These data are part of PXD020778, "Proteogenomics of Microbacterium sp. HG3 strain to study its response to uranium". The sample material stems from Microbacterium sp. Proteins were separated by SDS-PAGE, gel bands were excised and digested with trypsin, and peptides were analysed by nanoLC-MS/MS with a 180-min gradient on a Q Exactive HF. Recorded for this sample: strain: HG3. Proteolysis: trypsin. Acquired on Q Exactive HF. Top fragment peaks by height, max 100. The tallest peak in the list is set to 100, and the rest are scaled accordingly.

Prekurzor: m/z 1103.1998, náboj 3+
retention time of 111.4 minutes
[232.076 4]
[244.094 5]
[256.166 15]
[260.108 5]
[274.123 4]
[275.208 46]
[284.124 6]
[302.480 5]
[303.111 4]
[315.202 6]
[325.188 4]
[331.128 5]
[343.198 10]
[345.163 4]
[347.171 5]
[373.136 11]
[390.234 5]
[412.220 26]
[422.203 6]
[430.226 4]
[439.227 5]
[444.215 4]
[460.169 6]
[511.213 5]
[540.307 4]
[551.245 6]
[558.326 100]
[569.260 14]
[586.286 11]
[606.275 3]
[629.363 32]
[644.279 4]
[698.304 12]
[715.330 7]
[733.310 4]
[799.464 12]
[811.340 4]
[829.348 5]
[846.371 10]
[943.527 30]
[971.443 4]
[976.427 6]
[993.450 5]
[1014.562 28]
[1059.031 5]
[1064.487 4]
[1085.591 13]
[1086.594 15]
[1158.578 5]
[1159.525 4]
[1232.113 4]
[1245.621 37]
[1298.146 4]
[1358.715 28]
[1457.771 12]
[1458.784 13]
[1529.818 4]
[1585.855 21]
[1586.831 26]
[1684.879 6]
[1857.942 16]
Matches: {"AALSNEEMFAQMQGDVGAVIC[+57.0215]AAGSGLAPADKK": "99%"}
Modified residues: carbamidomethylation on C21
Molecular formula: C139H227N39O48S3
Monoisotopic mass: 3306.5683 Da
Error: +2.8 ppm
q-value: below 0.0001
Precursor neutral mass: 3306.578 Da
Identified fragments: 558.326 is y(5); 275.208 is y(2); 1245.621 is y(13); 629.363 is y(6); 943.527 is y(10); 1358.715 is y(14); 1014.562 is y(11); 412.220 is int. PADK; 1585.855 is y(17); 256.166 is b(3); 1086.594 is y(12) M+1; 569.260 is b(6)-NH3; 1458.784 is y(15) M+1; 1085.591 is y(12); 698.304 is b(7)-NH3; 1457.771 is y(15); 799.464 is y(8); 373.136 is int. NEE; 586.286 is b(6); 846.371 is b(8); 343.198 is b(4); 715.330 is b(7); 284.124 is int. PAD; 1684.879 is y(18); 976.427 is b(9)-NH3; 315.202 is a(4); 460.169 is int. SNEE; 244.094 is int. NE; 331.128 is int. SNE; 260.108 is int. QM; 993.450 is b(9); 829.348 is b(8)-NH3; 439.227 is b(5)-H2O; 347.171 is int. FAQ; 390.234 is y(3); 274.123 is int. IC[+57.0215]; 232.076 is int. C[+57.0215]A; 325.188 is b(4)-H2O; 1064.487 is b(10); 540.307 is y(5)-H2O; 345.163 is int. IC[+57.0215]A; 303.111 is int. C[+57.0215]AA